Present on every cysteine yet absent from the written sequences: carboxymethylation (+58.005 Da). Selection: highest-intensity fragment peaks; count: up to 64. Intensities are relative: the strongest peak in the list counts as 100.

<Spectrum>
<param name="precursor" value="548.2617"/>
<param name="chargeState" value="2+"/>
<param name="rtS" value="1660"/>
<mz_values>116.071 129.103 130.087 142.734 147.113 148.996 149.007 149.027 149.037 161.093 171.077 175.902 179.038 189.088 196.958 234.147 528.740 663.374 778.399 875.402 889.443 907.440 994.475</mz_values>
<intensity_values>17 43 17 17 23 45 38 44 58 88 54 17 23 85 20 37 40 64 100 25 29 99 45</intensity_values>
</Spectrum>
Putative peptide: TSEDISQTSK
Certainty: 99%
Error: -0.3 ppm
Intensity explained: 66%
Cleavages seen: 6 of 9
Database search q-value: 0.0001
Source protein: Actin-binding LIM protein 3 (ABLIM3, O94929)
Organism: Homo sapiens
Stretches of unproven order: I5-T8
Peak annotations:
y1-18 129.103
y1-17 130.087
y1 147.113
a2 161.093
b2-18 171.077
b2 189.088
y2 234.147
y6 663.374
y7 778.399
y8-18 889.443
y8 907.440
y9 994.475

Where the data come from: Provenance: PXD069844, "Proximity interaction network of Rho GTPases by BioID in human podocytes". The sample derives from Homo sapiens. Experimental condition: material: immortalized podocytes, streptavidin pulldown; treatment: BioID bait Cdc42; genotype: wild type. For digestion, trypsin was used. Spectrometer: Orbitrap Fusion.